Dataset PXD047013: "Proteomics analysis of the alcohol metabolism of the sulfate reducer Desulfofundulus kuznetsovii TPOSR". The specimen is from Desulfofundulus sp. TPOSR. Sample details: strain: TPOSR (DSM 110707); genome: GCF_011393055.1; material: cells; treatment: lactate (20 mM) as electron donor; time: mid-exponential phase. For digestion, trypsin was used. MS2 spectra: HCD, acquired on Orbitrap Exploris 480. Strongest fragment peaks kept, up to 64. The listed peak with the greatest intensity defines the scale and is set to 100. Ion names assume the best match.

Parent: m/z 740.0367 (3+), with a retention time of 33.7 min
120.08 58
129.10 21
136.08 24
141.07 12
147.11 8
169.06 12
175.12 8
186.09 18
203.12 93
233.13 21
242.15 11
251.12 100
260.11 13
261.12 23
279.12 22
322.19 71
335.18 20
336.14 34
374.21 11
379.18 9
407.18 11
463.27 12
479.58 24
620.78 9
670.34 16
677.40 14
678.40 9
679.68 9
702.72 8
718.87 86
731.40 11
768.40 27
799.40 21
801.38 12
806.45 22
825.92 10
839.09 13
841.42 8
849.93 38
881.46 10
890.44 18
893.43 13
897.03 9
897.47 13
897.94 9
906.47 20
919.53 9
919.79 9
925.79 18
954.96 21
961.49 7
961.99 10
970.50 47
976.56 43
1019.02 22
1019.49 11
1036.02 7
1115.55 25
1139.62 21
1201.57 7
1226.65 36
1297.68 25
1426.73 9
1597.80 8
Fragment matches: 147.11 = y1+, 335.18 = y3+, 463.27 = y4+, 677.40 = y6+, 806.45 = y7+, 919.53 = y8+, 976.56 = y9+, 1139.62 = y10+, 1226.65 = y11+, 1297.68 = y12+, 1426.73 = y13+, 1597.80 = y15+, 799.40 = y15++, 849.93 = y16++, 906.47 = y17++, 970.50 = y19++, 1036.02 = y20++, 279.12 = b2+, 336.14 = b3+, 407.18 = b4+, 129.10 = y1-H2O+, 261.12 = y2-NH3+, 841.42 = y16-NH3++, 897.47 = y17-H2O++, 961.49 = y19-H2O++, 961.99 = y19-NH3++, 251.12 = a2+, 379.18 = a4+, 242.15 = internal GAL, 260.11 = internal MGA, 120.08 = immonium F, 136.08 = immonium Y
Top hit: FMGALTGNEASYGIETLKGMK
Reliability: 99%
Competing matches: -
Modifications: none
Elemental formula: C97H156N24O31S2
Calculated mass: 2217.0810 Da
Explained intensity: 53%
Backbone bonds with an ion: 17 of 20
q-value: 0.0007